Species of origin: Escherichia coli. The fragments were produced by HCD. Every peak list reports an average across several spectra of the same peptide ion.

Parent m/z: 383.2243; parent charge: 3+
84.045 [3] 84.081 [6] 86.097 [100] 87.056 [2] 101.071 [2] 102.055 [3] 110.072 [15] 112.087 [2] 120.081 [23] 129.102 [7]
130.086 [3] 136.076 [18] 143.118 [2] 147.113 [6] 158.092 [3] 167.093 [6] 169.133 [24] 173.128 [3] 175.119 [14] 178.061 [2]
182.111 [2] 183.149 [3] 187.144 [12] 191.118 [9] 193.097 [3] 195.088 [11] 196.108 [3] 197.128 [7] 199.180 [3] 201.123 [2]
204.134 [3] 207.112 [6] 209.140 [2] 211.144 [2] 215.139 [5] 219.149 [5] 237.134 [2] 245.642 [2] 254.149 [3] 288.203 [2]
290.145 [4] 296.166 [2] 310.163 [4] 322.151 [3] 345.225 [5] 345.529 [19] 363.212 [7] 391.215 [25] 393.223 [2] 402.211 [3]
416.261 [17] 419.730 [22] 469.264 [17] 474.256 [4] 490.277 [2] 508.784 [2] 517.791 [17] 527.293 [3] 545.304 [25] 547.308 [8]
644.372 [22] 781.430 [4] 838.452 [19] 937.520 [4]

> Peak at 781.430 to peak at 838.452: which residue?
With a residue mass of 57.021, glycine (G) matches the gap of 57.022.

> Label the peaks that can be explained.
84.045,imm(E-H2O)
86.097,imm(L/I)
102.055,imm(E)
110.072,imm(H)
112.087,imm(R-NH3)
158.092,y1-NH3
167.093,int(GH-CO)
169.133,int(PV-CO)
175.119,y1
183.149,a2
195.088,int(GH)
197.128,int(PV)
209.140,int(HV-CO)
211.144,b2
237.134,int(HV)
254.149,int(PVG)
288.203,y2
345.225,y3
345.529,y10^3+
391.215,y7^2+
393.223,b8-H2O^2+
416.261,y4
419.730,y8^2+
469.264,y9^2+
490.277,int(PVGHV)
508.784,y10-H2O^2+
517.791,y10^2+
527.293,y5-H2O
545.304,y5
644.372,y6
781.430,y7
838.452,y8
937.520,y9

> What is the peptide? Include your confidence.
#1 IPVGHVEAGLR | secure